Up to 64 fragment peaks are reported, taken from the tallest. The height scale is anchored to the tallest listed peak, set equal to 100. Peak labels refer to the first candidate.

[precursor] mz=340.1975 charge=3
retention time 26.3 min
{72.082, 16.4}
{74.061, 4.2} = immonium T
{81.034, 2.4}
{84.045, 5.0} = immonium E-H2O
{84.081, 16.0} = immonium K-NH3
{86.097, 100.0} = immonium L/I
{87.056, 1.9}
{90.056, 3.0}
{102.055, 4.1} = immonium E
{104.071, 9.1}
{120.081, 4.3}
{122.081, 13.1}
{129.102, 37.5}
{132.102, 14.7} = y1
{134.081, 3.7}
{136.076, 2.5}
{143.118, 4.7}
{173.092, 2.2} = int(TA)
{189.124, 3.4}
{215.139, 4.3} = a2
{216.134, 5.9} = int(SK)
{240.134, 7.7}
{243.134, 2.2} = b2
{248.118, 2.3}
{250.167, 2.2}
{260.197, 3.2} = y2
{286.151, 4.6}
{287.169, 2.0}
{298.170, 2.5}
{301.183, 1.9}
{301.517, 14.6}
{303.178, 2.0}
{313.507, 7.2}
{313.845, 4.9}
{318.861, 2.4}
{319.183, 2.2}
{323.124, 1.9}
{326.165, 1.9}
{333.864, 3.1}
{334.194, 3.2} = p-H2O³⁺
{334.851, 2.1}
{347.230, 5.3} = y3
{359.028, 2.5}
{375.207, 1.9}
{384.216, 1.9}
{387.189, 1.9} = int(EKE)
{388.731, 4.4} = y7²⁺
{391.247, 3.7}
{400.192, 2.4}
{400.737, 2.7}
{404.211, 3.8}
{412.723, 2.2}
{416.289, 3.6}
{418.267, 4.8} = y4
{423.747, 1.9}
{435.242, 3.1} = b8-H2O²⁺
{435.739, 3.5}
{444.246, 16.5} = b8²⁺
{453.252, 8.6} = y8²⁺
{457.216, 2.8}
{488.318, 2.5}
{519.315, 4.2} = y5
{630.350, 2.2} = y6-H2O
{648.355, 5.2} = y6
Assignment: LEKETASKL (0.99)
Modifications: none
Theoretical neutral mass: 1017.5706 Da
Explained intensity: 52%
Source protein: Intersectin-2 (ITSN2, Q9NZM3)
Residues: 602-610
Measured neutral mass: 1017.571 Da
Order taken from the database: none

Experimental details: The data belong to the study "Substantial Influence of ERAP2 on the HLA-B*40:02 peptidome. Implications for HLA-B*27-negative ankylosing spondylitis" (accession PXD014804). The sample was taken from Homo sapiens. Experimental condition: strain: HMy2.C1R transfected with HLA-B*40:02; material: B lymphoblastoid cells; extract: HLA class I-bound peptides (W6/32 immunoaffinity, acid elution). No enzymatic digestion preceded the measurement of these peptides. Spectra from Q Exactive, fragmentation method HCD.